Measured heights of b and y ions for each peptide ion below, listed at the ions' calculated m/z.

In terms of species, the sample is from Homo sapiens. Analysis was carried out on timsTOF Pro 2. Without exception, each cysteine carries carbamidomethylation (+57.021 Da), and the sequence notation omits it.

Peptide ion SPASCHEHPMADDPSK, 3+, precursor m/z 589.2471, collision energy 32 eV
• (256.129 100) b3
• (755.806 61) y13^2
• (718.272 60) b13^2
• (791.325 54) y14^2
• (453.680 52) b8^2
• (331.198 45) y3
• (712.290 42) y12^2
• (640.251 42) b6
• (632.289 42) y6
• (660.758 39) b12^2
• (430.695 36) y8^2
• (503.192 36) b5
• (561.251 35) y5
• (769.293 33) b7
• (763.329 31) y7
• (632.275 30) y11^2
• (906.352 27) b8
• (860.382 23) y8
• (1126.483 22) y10

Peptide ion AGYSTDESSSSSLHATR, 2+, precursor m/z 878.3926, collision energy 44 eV
• (292.129 100) b3
• (595.236 92) b6
• (771.411 58) y7
• (484.263 51) y4
• (347.204 46) y3
• (379.161 44) b4
• (684.379 41) y6
• (858.443 38) y8
• (811.310 37) b8
• (1032.507 37) y10
• (945.475 34) y9
• (276.167 31) y2
• (1276.576 29) y12
• (724.278 24) b7
• (1161.549 23) y11
• (597.347 18) y5
• (1377.624 18) y13
• (1464.656 18) y14

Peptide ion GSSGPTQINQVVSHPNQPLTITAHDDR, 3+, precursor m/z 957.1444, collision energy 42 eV
• (615.273 100) b7
• (807.903 94) y14^2
• (405.173 76) y3
• (851.419 75) y15^2
• (900.953 70) y16^2
• (1242.633 70) y22^2
• (1014.516 68) y18^2
• (714.317 63) y6
• (827.401 60) y7
• (950.487 60) y17^2
• (1071.538 59) y19^2
• (1129.082 56) b22^2
• (739.373 49) y13^2
• (487.215 49) b6
• (1128.080 45) y20^2
• (1192.109 44) y21^2
• (842.400 43) b9
• (569.796 38) y10^2
• (1138.585 35) y10
• (728.357 34) b8
• (1168.596 32) b12
• (1041.532 32) y9
• (928.448 26) y8
• (970.459 17) b10

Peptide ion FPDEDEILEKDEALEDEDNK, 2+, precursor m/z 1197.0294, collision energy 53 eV
• (862.379 100) y7
• (749.295 93) y6
• (505.225 88) y4
• (846.352 80) b7
• (733.268 69) b6
• (376.183 65) y3
• (604.225 59) b5
• (489.198 55) b4
• (959.436 42) b8
• (933.416 34) y8
• (620.252 34) y5
• (1434.623 34) y12
• (1305.580 20) y11
• (1177.485 15) y10

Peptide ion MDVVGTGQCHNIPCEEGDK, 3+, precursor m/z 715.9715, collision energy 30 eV
• (851.351 100) y15^2
• (900.886 90) y16^2
• (346.143 75) b3
• (834.330 57) y7
• (1007.933 45) y18^2
• (543.229 41) b10^2
• (1061.457 35) y9
• (599.761 35) y10^2
• (445.212 33) b4
• (950.420 31) y17^2
• (247.075 25) b2
• (822.841 23) y14^2
• (849.855 22) b15^2
• (656.792 21) b12^2
• (772.317 21) y13^2
• (448.204 20) y4
• (603.281 20) b6
• (947.414 20) y8
• (788.361 19) b8
• (319.161 19) y3
• (679.777 17) y11^2
• (1199.493 15) b11
• (948.391 15) b9
• (737.277 11) y6

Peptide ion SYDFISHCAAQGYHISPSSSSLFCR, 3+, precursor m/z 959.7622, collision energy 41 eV
• (919.402 100) b16^2
• (689.333 91) y12^2
• (850.373 84) b7
• (251.103 74) b2
• (513.198 66) b4
• (875.886 61) b15^2
• (863.404 49) y15^2
• (1240.599 45) y11
• (819.344 31) b14^2
• (1040.483 29) y9
• (769.366 23) y6
• (1127.515 19) y10
• (482.218 4) y3

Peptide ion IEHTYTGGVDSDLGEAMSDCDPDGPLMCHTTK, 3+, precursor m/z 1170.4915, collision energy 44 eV
• (628.792 100) y11^2
• (580.765 85) b11^2
• (522.752 77) y9^2
• (646.298 71) y5
• (932.407 63) b18^2
• (1127.449 52) b21^2
• (1646.661 52) y14
• (1383.062 50) y26^2
• (349.208 49) y3
• (787.852 48) b15^2
• (644.304 48) b5
• (1433.585 47) y27^2
• (686.305 43) y12^2
• (968.389 43) y17^2
• (1515.117 43) y28^2
• (766.321 42) y13^2
• (1117.963 42) y20^2
• (380.193 39) b3
• (638.278 39) b12^2
• (859.394 38) b8
• (932.870 38) y16^2
• (1044.496 37) y9
• (481.241 36) b4
• (777.338 36) y6
• (1574.697 35) b15
• (1073.490 33) b10
• (745.352 27) b6
• (1233.489 27) b23^2
• (1256.576 26) y11
• (958.463 25) b9
• (888.891 24) b17^2
• (1326.040 24) y24^2
• (1275.549 23) b12
• (1354.551 21) y25^2
• (987.475 18) y8
• (1159.523 14) y10
• (890.422 9) y7
• (823.371 8) b16^2
• (802.373 6) b7

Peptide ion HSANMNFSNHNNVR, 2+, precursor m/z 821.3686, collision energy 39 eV
• (1417.639 100) y12
• (802.330 76) b7
• (639.332 75) y5
• (840.407 74) y7
• (655.262 63) b6
• (1101.518 50) y9
• (1140.464 24) b10
• (1346.602 20) y11
• (1368.550 18) b12

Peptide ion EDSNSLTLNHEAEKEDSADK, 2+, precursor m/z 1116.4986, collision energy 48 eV
• (992.453 100) y9
• (420.209 81) y4
• (792.373 61) y7
• (646.268 57) b6
• (1121.496 51) y10
• (1372.598 51) y12
• (535.236 46) y5
• (1311.581 41) b12
• (1240.544 31) b11
• (1485.682 31) y13
• (664.278 25) y6
• (533.184 16) b5

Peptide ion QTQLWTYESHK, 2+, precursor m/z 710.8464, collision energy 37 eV
• (764.357 100) y6
• (950.437 79) y7
• (1063.521 74) y8
• (1191.579 53) y9
• (663.310 48) y5
• (284.172 37) y2